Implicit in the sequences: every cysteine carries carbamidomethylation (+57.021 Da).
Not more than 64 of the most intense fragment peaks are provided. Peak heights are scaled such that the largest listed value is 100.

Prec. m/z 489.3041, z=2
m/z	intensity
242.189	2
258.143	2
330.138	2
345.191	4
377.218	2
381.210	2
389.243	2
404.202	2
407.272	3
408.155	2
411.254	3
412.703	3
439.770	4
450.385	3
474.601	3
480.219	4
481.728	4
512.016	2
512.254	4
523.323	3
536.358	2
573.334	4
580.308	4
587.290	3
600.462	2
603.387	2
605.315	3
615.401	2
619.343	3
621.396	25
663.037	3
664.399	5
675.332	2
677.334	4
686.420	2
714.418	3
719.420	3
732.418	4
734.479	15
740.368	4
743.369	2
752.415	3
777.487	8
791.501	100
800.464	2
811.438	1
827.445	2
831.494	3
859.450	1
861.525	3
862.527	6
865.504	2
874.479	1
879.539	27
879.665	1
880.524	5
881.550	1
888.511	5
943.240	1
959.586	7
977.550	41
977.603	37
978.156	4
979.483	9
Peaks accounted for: y4 at 621.396 | y5 at 734.479 | y6 at 791.501 | y7++ at 439.770 | b7 at 831.494 | y4-H2O at 603.387 | precursor at 977.603 | int. SGI at 258.143
Peptide call: VSGIK[hydroxyisobutyryl]FLK (more likely than not); else VSGIKFLK[hydroxyisobutyryl] (less likely)
The fragments leave the site open.
Observed mass: 976.594 Da

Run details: This sample is of Mus musculus origin. Kidney tissue ground in liquid nitrogen and lysed in 8 M urea with deacetylase inhibitors (NAM, TSA). Proteins reduced with DTT, alkylated with iodoacetamide and digested with trypsin. Lactyl-lysine peptides enriched, analysed by LC-MS/MS on a timsTOF Pro. Experimental condition: material: kidney. Proteolysis was carried out with trypsin. MS used: timsTOF Pro. Processing: isotope clusters collapsed and converted to charge 1; other peaks left as measured.